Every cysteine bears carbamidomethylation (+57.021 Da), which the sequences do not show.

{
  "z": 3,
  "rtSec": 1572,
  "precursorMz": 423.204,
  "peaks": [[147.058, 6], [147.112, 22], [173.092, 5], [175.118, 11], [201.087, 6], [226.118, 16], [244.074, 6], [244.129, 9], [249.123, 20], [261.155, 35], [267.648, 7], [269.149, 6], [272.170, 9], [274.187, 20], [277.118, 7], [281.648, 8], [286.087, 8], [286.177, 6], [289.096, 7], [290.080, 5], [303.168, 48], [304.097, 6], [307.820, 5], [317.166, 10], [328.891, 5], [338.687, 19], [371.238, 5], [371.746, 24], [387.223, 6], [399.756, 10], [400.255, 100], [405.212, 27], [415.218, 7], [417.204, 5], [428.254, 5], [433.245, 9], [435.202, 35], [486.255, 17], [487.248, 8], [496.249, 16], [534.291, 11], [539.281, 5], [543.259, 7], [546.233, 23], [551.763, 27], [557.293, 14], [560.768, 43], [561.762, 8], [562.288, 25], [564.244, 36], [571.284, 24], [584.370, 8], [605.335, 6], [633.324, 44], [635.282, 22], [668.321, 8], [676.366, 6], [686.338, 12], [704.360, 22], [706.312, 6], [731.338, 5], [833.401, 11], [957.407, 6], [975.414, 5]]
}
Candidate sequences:
#1 FECVVANAETK 0.60
Fragment matches:
633.324  y(6)
560.768  y(10)²⁺
551.763  y(10)-H2O²⁺
562.288  y(5)
147.112  y(1)
635.282  b(5)
249.123  a(2)
496.249  y(9)²⁺
317.166  y(6)²⁺
281.648  y(5)²⁺
487.248  y(9)-H2O²⁺
277.118  b(2)
706.312  b(6)
417.204  precursor-H2O³⁺

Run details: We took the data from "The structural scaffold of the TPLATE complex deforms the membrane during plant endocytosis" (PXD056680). Sample species: Arabidopsis thaliana. Proteolysis was carried out with trypsin.